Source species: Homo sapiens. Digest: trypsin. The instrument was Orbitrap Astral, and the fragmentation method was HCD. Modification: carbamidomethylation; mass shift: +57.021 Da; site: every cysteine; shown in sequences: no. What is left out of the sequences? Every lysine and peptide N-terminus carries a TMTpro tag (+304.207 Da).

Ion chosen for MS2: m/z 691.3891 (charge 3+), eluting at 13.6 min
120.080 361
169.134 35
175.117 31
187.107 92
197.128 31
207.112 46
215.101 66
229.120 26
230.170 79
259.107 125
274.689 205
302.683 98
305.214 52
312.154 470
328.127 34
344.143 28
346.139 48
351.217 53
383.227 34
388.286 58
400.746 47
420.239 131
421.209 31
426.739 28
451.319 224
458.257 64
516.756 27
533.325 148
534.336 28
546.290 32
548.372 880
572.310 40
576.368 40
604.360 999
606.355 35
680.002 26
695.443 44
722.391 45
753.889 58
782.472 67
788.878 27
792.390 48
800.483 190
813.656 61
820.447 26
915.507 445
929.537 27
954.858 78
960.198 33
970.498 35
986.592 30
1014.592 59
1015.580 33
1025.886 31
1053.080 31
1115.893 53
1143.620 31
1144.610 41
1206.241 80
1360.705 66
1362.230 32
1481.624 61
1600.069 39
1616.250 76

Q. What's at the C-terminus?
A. Lysine, i.e. K.

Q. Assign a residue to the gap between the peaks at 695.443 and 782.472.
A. The residue mass of serine (S) is 87.032, which matches the gap of 87.029.

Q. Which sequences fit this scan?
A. DLAPVDVEFSFPK
ID confidence: very strong

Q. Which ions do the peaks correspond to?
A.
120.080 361 immonium F
169.134 35 internal-PV-CO
175.117 31 ?
187.107 92 internal-VD-CO
197.128 31 internal-PV
207.112 46 ?
215.101 66 internal-VD
229.120 26 internal-VE
230.170 79 ?
259.107 125 ?
274.689 205 y_2^2
302.683 98 ?
305.214 52 whole tag
312.154 470 internal-PVD
328.127 34 ?
344.143 28 internal-DVE
346.139 48 ?
351.217 53 ?
383.227 34 y_4-NH3^2
388.286 58 ?
400.746 47 ?
420.239 131 b_1
421.209 31 ?
426.739 28 ?
451.319 224 y_1
458.257 64 ?
516.756 27 ?
533.325 148 b_2
534.336 28 ?
546.290 32 ?
548.372 880 y_2
572.310 40 ?
576.368 40 a_3
604.360 999 b_3
606.355 35 ?
680.002 26 ?
695.443 44 y_3
722.391 45 ?
753.889 58 ?
782.472 67 y_4
788.878 27 ?
792.390 48 ?
800.483 190 b_5
813.656 61 ?
820.447 26 ?
915.507 445 b_6
929.537 27 y_5
954.858 78 ?
960.198 33 ?
970.498 35 ?
986.592 30 ?
1014.592 59 ?
1015.580 33 ?
1025.886 31 ?
1053.080 31 ?
1115.893 53 ?
1143.620 31 b_8
1144.610 41 ?
1206.241 80 ?
1360.705 66 ?
1362.230 32 ?
1481.624 61 ?
1600.069 39 ?
1616.250 76 ?

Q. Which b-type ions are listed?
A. b1, b2, b3, b5, b6 and b8.

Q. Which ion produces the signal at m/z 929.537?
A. What appears at m/z 929.537 is y_5, namely the last 5 residues (FSFPK), charge 1+.

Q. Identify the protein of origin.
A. Periaxin (PRX, Q9BXM0), residues 150 to 162.